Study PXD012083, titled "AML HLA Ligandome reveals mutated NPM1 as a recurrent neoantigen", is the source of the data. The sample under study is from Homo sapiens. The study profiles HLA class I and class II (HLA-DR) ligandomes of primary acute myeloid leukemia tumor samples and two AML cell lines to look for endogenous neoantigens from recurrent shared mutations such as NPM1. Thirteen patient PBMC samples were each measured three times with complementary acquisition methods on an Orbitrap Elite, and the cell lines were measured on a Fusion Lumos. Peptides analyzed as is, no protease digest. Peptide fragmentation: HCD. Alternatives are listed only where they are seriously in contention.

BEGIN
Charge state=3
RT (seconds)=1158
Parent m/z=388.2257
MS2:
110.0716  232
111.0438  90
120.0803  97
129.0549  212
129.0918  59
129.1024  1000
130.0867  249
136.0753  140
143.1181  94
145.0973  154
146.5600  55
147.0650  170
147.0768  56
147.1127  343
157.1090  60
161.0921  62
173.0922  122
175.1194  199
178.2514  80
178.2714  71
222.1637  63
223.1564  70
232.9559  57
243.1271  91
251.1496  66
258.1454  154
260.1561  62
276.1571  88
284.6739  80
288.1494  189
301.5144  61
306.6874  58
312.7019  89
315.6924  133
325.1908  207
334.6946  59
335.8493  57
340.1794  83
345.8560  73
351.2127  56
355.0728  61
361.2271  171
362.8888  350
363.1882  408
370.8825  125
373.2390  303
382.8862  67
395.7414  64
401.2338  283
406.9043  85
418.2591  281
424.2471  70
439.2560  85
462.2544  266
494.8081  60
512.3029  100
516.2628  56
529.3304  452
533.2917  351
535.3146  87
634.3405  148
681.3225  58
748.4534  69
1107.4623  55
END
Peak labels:
147.11,y1 +K
276.16,y2 +E
363.19,y3 +S
462.25,y4 +V
533.29,y5 +A
634.34,y6 +T
288.15,b2 +RM
401.23,b3 +L
529.33,b4 +K
315.69,b5²⁺ +T
351.21,b6²⁺ +A
129.10,y1-H2O
130.09,y1-NH3
258.15,y2-H2O
173.09,y3-H2O²⁺
516.26,y5-NH3
512.30,b4-NH3
306.69,b5-H2O²⁺
260.16,a2
373.24,a3
Proposed peptide: RMLKTAVSEK (very strong, 99%)
Modified residues: none | Mass error: +1.1 ppm | Share of listed intensity explained: 51% | Cleavages seen: 8 of 9 | Species: Homo sapiens | Observed mass: 1161.655 Da